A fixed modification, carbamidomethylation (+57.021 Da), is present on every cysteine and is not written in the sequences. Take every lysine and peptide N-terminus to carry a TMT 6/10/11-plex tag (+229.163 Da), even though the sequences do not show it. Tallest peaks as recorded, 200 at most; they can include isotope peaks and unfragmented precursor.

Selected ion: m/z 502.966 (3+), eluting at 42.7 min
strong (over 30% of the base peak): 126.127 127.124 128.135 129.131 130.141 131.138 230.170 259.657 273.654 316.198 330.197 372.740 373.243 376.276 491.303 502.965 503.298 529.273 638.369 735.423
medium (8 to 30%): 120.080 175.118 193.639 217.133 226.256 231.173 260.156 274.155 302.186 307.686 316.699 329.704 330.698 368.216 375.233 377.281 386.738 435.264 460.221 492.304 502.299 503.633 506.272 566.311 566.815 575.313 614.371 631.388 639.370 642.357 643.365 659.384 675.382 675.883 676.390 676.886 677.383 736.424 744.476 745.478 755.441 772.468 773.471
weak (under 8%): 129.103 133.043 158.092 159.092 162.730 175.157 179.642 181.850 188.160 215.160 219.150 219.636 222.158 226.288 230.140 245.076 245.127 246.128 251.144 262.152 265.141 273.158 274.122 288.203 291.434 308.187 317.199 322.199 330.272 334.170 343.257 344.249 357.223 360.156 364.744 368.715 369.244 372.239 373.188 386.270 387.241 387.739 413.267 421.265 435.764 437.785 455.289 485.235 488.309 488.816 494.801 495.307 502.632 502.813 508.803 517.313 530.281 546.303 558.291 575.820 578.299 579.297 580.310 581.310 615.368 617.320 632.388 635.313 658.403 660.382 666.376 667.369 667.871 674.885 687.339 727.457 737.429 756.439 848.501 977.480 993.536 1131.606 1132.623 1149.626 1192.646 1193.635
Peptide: RCILPFDK
Estimated probability: 99%
Modified residues: only the fixed ones
Molecular formula: C63[13C]8H117N15[15N]2O16S
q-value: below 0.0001
Organism: Homo sapiens
Neutral mass: 1505.876 Da
Residues the ladder does not order: none
Assigned peaks: imm. F 120.080 | reporter ion 126.127 | reporter ion 127.124 | reporter ion 128.135 | reporter ion 129.131 | reporter ion 130.141 | reporter ion 131.138 | imm. C(cam) 133.043 | b1++ 193.639 | int(PF-CO) 217.133 | tag ion 230.170 | tag ion 13C 231.173 | int(PF) 245.127 | int(CI-CO) 246.128 | b2-NH3++ 265.141 | b2++ 273.654 | int(CI) 274.122 | b2++ 13C 274.155 | b3++ 330.197 | b3++ 13C 330.698 | int(PFD) 360.156 | y4++ 368.216 | y4++ 13C 368.715 | y1 376.276 | y1 13C 377.281 | b1 386.270 | b4++ 386.738 | b4++ 13C 387.241 | b5++ 435.264 | b5++ 13C 435.764 | y2 491.303 | y2 13C 492.304 | precursor+++ 502.965 | precursor+++ 13C 503.298 | precursor+++ 13C2 503.633 | b6++ 508.803 | b2-NH3 529.273 | b2-NH3 13C 530.281 | b2 546.303 | b7++ 566.311 | b7++ 13C 566.815 | a3 631.388 | a3 13C 632.388 | y3 638.369 | y3 13C 639.370 | b3-NH3 642.357 | b3-NH3 13C 643.365 | b3 659.384 | b3 13C 660.382 | y4 735.423 | y4 13C 736.424 | y4 13C2 737.429 | a4 744.476 | a4 13C 745.478 | b4-NH3 755.441 | b4-NH3 13C 756.439 | b4 772.468 | b4 13C 773.471 | y5 848.501 | b7 1131.606

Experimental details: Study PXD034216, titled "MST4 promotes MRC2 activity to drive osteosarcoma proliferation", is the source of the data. The specimen is from Homo sapiens. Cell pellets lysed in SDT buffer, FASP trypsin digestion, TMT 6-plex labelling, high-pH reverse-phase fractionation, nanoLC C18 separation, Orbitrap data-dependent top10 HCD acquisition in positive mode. The sample: strain: SaOS-2; material: osteosarcoma cells; tmt mix: MST4 overexpression and empty vector control, three replicates each. Peptides were generated by digestion with trypsin. MS instrument: Orbitrap Fusion | fragmentation: HCD.